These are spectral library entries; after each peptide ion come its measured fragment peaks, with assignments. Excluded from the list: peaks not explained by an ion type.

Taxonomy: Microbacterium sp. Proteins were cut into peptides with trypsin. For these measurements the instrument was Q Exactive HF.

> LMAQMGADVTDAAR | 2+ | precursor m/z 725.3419
112.087 13 immonium R-NH3
158.091 15 y1-NH3
175.119 74 y1
217.137 46 a2
245.132 24 b2
317.194 20 y3
331.144 14 int(MAQ)
632.342 15 y6
747.371 18 y7
875.419 94 y9
1006.453 100 y10
1205.568 50 y12
Conf.: 0.99

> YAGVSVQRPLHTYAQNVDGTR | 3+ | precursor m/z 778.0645
175.119 16 y1
207.113 100 a2
235.107 71 b2
237.124 7 int(TY-CO)
244.129 3 int(GVS)
265.118 2 int(TY)
292.129 72 b3
333.188 95 y3
363.202 37 a4
391.199 7 b4
448.215 8 y4
460.222 6 b5-H2O
471.268 2 int(SVQR)
547.286 3 y5
661.325 15 y6
789.386 13 y7
860.422 26 y8
971.497 8 y17++
972.004 12 y17++ iso1
1023.485 28 y9
1043.604 5 a10
1049.545 7 y19++
1050.047 13 y19++ iso1
1071.595 8 b10
1072.590 9 b10 iso1
1124.531 24 y10
1208.646 3 b11
1471.719 5 y13
Conf.: 0.99

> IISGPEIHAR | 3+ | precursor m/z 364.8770
86.097 100 immonium L/I
110.071 6 immonium H
127.087 2 int(GP-CO)
155.082 3 int(GP)
175.119 8 y1
199.107 5 int(PE-CO)
199.180 23 a2
227.102 8 int(PE)
227.175 3 b2
242.112 2 int(SGP)
246.156 3 y2
284.122 2 int(GPE)
383.215 13 y3
496.301 10 y4
625.346 10 y5
722.392 5 y6
Conf.: 0.99